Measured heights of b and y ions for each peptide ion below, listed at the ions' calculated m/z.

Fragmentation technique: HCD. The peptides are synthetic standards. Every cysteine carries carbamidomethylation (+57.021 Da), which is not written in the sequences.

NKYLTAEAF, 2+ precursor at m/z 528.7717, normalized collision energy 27
166.086 100 y1
237.123 45 y2
243.145 8 b2
366.166 4 y3
406.208 6 b3
410.714 9 b7^2
446.232 8 b8^2
538.251 5 y5
620.340 8 b5
691.377 18 b6
814.398 3 y7
820.420 49 b7
891.457 45 b8

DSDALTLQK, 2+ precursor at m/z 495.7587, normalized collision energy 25
147.113 19 y1
203.066 55 b2
275.171 15 y2
318.093 46 b3
337.216 1 y6^2
388.255 19 y3
389.130 38 b4
394.729 3 y7^2
438.245 4 y8^2
489.303 84 y4
502.214 11 b5
602.387 77 y5
603.262 6 b6
673.424 64 y6
716.346 2 b7
788.451 100 y7
844.405 1 b8
875.483 2 y8

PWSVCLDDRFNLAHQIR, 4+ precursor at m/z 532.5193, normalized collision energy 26
175.119 10 y1
277.164 21 y4^2
284.139 34 b2
288.203 3 y2
312.682 3 y5^2
371.171 4 b3
416.262 15 y3
423.899 44 y10^3
470.240 4 b4
553.279 25 y13^3
553.320 32 y4
571.272 3 b14^3
586.302 17 y14^3
615.313 100 y15^3
624.358 10 y5
630.270 4 b5
635.344 7 y10^2
638.793 4 b10^2
677.339 51 y16^3
692.858 23 y11^2
695.814 23 b11^2
743.354 3 b6
749.400 23 y12^2
752.356 8 b12^2
787.875 4 b13^2
829.415 44 y13^2
858.381 10 b7
878.949 11 y14^2
922.465 10 y15^2

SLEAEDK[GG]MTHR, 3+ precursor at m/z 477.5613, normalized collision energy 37
175.119 78 y1
201.123 40 b2
312.178 51 y2
330.166 4 b3
393.706 16 y5^2
413.226 97 y3
451.219 18 y6^2
515.740 12 y7^2
544.266 100 y4
551.259 21 y8^2
560.253 2 b9^2
615.780 9 y9^2
786.404 37 y5
901.431 47 y6
1030.474 23 y7
1101.511 5 y8